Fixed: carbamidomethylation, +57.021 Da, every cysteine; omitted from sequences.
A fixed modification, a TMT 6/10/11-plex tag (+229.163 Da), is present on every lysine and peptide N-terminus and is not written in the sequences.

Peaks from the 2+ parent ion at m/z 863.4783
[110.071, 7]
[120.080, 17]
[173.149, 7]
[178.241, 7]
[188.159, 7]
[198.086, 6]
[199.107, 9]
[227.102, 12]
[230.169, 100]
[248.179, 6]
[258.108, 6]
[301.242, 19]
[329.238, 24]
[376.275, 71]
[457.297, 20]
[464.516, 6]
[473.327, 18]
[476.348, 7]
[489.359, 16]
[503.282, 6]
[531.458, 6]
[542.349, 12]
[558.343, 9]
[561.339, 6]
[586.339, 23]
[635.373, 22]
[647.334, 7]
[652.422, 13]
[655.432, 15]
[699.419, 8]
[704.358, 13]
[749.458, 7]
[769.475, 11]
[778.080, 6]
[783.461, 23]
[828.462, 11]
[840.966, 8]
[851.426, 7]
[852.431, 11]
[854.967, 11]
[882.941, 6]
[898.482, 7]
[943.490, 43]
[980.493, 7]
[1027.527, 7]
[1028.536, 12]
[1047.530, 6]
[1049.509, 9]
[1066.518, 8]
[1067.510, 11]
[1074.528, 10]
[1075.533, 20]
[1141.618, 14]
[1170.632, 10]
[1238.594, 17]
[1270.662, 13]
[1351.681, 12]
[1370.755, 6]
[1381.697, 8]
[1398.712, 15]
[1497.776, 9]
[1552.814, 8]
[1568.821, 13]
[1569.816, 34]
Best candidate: VQELEDMYLK (99%)
Modifications: only the fixed ones
Elemental formula: C72[13C]8H130N14[15N]2O23S
Calculated monoisotopic mass: 1724.9425 Da
Backbone bonds with an ion: 9 of 9
Protein's organism: Felis catus
Measured neutral mass: 1724.942 Da
Explained peaks:
| m/z | ion |
|---|---|
| 230.169 | whole tag |
| 301.242 | a1 |
| 329.238 | b1 |
| 376.275 | y1 |
| 457.297 | b2 |
| 489.359 | y2 |
| 558.343 | a3 |
| 586.339 | b3 |
| 652.422 | y3 |
| 699.419 | b4 |
| 783.461 | y4 |
| 828.462 | b5 |
| 854.967 | precursor-NH3++ |
| 898.482 | y5 |
| 943.490 | b6 |
| 1027.527 | y6 |
| 1074.528 | b7 |

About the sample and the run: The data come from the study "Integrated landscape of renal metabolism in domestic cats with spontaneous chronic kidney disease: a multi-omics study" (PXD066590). Sampled organism(s): Felis catus. Sample details: material: kidney cortex. Protease for the digest: trypsin. The mass spectrometer used for acquisition was Orbitrap Fusion Lumos.